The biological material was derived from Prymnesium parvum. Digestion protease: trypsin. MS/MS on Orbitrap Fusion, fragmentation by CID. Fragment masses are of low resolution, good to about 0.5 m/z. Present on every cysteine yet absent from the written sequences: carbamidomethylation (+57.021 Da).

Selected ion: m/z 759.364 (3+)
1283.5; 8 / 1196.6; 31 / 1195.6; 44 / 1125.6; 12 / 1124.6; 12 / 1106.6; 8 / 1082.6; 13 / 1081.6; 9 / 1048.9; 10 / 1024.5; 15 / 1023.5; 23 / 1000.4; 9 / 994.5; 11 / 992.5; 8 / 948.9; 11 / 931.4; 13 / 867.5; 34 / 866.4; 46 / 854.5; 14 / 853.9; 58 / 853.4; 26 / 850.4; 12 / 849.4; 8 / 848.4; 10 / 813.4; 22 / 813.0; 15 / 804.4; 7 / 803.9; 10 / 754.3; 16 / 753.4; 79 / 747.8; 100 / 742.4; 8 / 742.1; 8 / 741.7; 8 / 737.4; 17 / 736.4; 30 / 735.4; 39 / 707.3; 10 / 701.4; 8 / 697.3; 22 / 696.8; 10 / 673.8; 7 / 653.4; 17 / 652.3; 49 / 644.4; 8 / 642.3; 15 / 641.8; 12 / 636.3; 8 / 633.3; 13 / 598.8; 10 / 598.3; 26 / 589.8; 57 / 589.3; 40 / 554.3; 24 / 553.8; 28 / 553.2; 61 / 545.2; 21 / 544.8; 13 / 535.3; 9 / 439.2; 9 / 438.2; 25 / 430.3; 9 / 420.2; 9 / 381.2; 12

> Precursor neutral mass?
The m/z less the proton mass (1.00728), all multiplied by 3, is 2275.070 Da.

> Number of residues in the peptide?
A total of 22 residues.

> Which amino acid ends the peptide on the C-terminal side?
The residue is lysine (K).

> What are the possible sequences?
[Gln->pyro-Glu]-QGLMTTVHATTASQLTVDGSM[Oxidation]K
Assignment confidence: confident

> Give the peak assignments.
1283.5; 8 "?" / 1196.6; 31 "b12 13C" / 1195.6; 44 "b12" / 1125.6; 12 "?" / 1124.6; 12 "b11" / 1106.6; 8 "b11-H2O" / 1082.6; 13 "?" / 1081.6; 9 "y10" / 1048.9; 10 "?" / 1024.5; 15 "b10 13C" / 1023.5; 23 "b10" / 1000.4; 9 "?" / 994.5; 11 "y9" / 992.5; 8 "?" / 948.9; 11 "b19^2+" / 931.4; 13 "?" / 867.5; 34 "?" / 866.4; 46 "y8" / 854.5; 14 "?" / 853.9; 58 "?" / 853.4; 26 "b17-H2O^2+" / 850.4; 12 "?" / 849.4; 8 "?" / 848.4; 10 "?" / 813.4; 22 "b16^2+" / 813.0; 15 "?" / 804.4; 7 "?" / 803.9; 10 "b16-H2O^2+" / 754.3; 16 "y7 13C" / 753.4; 79 "y7" / 747.8; 100 "?" / 742.4; 8 "?" / 742.1; 8 "?" / 741.7; 8 "?" / 737.4; 17 "?" / 736.4; 30 "?" / 735.4; 39 "y7-H2O" / 707.3; 10 "?" / 701.4; 8 "?" / 697.3; 22 "?" / 696.8; 10 "?" / 673.8; 7 "?" / 653.4; 17 "y6 13C" / 652.3; 49 "y6" / 644.4; 8 "?" / 642.3; 15 "b13^2+" / 641.8; 12 "?" / 636.3; 8 "?" / 633.3; 13 "?" / 598.8; 10 "?" / 598.3; 26 "b12^2+ or b6-NH3" / 589.8; 57 "?" / 589.3; 40 "b12-H2O^2+" / 554.3; 24 "?" / 553.8; 28 "b11-H2O^2+" / 553.2; 61 "y5" / 545.2; 21 "?" / 544.8; 13 "?" / 535.3; 9 "y5-H2O" / 439.2; 9 "y4 13C" / 438.2; 25 "y4" / 430.3; 9 "?" / 420.2; 9 "y4-H2O" / 381.2; 12 "y3"

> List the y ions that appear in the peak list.
y3, y4, y5, y6, y7, y8, y9 and y10.